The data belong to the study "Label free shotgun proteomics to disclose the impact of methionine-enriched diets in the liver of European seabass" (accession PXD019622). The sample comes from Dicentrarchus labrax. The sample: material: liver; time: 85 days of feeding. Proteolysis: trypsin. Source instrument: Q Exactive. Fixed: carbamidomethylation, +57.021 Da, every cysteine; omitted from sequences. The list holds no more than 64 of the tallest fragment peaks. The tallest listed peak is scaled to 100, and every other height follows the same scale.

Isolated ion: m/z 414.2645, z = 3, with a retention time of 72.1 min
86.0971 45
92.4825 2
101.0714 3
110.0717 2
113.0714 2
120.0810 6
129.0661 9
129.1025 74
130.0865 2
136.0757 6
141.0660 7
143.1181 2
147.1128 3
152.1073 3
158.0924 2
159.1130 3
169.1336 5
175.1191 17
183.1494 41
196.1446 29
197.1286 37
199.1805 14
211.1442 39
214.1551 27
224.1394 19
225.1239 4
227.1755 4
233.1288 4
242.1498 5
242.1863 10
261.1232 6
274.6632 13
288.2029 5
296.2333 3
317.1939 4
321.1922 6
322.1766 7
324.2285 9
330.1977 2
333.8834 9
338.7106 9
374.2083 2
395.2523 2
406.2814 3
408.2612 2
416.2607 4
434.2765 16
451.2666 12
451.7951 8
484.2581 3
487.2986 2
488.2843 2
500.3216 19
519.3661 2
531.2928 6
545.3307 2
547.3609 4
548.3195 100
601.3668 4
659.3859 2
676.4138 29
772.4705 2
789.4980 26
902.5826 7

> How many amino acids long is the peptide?
The peptide is 10 residues long.

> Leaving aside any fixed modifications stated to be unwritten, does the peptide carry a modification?
None.

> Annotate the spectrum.
175.1191 y1+
288.2029 y2+
451.2666 y3+
548.3195 y4+
274.6632 y4++
676.4138 y5+
338.7106 y5++
789.4980 y6+
395.2523 y6++
902.5826 y7+
451.7951 y7++
500.3216 y8++
333.8834 y8+++
242.1498 b2+
158.0924 y1-NH3+
531.2928 y4-NH3+
659.3859 y5-NH3+
330.1977 y5-NH3++
772.4705 y6-NH3+
224.1394 b2-H2O+
225.1239 b2-NH3+
321.1922 b3-H2O+
322.1766 b3-NH3+
434.2765 b4-H2O+
547.3609 b5-H2O+
101.0714 a1+
214.1551 a2+
408.2612 prec-H2O+++
183.1494 int LP-CO
199.1805 int LI-CO
211.1442 int LP
227.1755 int LI
233.1288 int PY-CO
242.1863 int IK
261.1232 int PY
324.2285 int LPL
374.2083 int PYL
86.0971 imm L/I
136.0757 imm Y

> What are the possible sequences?
QLPLIKPYLR - 0.99